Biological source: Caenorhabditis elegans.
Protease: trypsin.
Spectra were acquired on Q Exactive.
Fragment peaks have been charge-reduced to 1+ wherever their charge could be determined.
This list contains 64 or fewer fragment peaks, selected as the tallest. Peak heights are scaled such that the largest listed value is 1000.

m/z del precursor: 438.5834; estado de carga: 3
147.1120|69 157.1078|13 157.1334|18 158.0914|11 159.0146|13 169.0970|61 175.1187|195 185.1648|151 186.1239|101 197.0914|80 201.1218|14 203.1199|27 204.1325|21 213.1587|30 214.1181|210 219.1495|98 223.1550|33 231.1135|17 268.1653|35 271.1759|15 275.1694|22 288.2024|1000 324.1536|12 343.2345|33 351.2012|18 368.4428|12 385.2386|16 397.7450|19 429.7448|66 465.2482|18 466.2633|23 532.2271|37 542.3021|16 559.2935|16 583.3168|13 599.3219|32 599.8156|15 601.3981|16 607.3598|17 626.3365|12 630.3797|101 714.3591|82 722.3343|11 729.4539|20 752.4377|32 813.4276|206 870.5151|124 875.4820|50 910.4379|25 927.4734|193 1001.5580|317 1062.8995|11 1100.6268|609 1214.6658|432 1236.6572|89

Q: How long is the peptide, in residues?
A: Its length is 11 residues.

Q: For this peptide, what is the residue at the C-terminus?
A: Arginine, R.

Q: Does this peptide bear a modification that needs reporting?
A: None.

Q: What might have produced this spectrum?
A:
1. VNVMTPIRDLR: almost certain

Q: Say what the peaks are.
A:
m/z 157.1078: y1-H2O
m/z 158.0914: y1-NH3
m/z 175.1187: y1
m/z 186.1239: a2
m/z 197.0914: b2-NH3
m/z 214.1181: b2
m/z 271.1759: y2-NH3
m/z 288.2024: y2
m/z 385.2386: y6 2+
m/z 542.3021: y4-NH3
m/z 599.3219: y10-NH3 2+
m/z 752.4377: y6-NH3
m/z 870.5151: y7
m/z 1001.5580: y8
m/z 1100.6268: y9
m/z 1214.6658: y10

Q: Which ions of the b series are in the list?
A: b2.

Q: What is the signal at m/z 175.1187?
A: m/z 175.1187 = y1; the last residue (R), charge 1+.

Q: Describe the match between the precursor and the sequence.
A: The calculated value is m/z 438.5835, and the resulting error is -0.1 ppm.

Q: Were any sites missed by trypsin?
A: 1 left uncut: after R8.